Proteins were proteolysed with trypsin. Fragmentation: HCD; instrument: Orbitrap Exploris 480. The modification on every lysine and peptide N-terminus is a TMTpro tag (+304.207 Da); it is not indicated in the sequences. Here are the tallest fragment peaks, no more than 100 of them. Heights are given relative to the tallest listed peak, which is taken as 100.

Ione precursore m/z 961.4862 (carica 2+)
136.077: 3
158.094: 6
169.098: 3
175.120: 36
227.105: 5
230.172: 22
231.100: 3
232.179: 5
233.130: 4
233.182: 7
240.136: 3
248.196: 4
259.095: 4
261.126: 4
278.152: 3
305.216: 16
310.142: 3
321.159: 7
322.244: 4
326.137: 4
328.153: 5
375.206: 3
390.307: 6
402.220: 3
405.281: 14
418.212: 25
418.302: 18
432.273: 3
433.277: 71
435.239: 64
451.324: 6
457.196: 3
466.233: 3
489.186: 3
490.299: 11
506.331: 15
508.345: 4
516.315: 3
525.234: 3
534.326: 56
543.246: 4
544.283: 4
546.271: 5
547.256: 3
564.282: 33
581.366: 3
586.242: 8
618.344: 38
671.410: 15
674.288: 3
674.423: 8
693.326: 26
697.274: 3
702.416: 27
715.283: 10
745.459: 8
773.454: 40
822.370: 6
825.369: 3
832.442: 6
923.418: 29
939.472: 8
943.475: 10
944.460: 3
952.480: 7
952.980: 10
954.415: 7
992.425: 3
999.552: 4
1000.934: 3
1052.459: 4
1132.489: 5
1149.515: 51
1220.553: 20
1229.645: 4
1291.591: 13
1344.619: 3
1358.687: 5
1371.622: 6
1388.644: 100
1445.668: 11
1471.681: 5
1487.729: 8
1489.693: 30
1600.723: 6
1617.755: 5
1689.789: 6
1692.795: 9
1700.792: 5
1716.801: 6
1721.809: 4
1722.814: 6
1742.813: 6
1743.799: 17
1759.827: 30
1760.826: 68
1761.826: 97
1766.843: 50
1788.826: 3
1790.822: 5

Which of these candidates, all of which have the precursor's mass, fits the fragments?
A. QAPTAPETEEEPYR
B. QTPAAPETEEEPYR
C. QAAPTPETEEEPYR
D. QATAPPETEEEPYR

Answer: B
b and y ions matched in the spectrum: 17 for A, 20 for B, 15 for C and 15 for D.

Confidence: high
Peak assignments: 136.08 = imm Y | 158.09 = y1-NH3 | 169.10 = int. PA | 175.12 = y1 | 227.11 = int. PE | 231.10 = int. ET | 233.13 = int. PY-CO | 240.14 = int. PAA | 259.10 = int. EE | 261.13 = int. PY | 305.22 = cleaved tag | 310.14 = int. PET-H2O | 321.16 = y2-NH3 | 328.15 = int. PET | 405.28 = a1 | 418.21 = y3-NH3 | 433.28 = b1 | 435.24 = y3 | 457.20 = int. PETE | 466.23 = int. PAAPE | 489.19 = int. ETEE | 506.33 = a2 | 516.32 = b2-H2O | 534.33 = b2 | 546.27 = y4-H2O | 547.26 = y4-NH3 | 564.28 = y4 | 586.24 = int. PETEE | 674.42 = a4 | 693.33 = y5 | 702.42 = b4 | 715.28 = int. PETEEE | 745.46 = a5 | 773.45 = b5 | 822.37 = y6 | 923.42 = y7 | 952.48 = parent-H2O 2+ | 952.98 = parent-NH3 2+ | 999.55 = b7 | 1052.46 = y8 | 1132.49 = y9-NH3 | 1149.52 = y9 | 1220.55 = y10 | 1229.65 = b9 | 1291.59 = y11 | 1358.69 = b10 | 1371.62 = y12-NH3 | 1388.64 = y12 | 1471.68 = y13-H2O | 1487.73 = b11 | 1489.69 = y13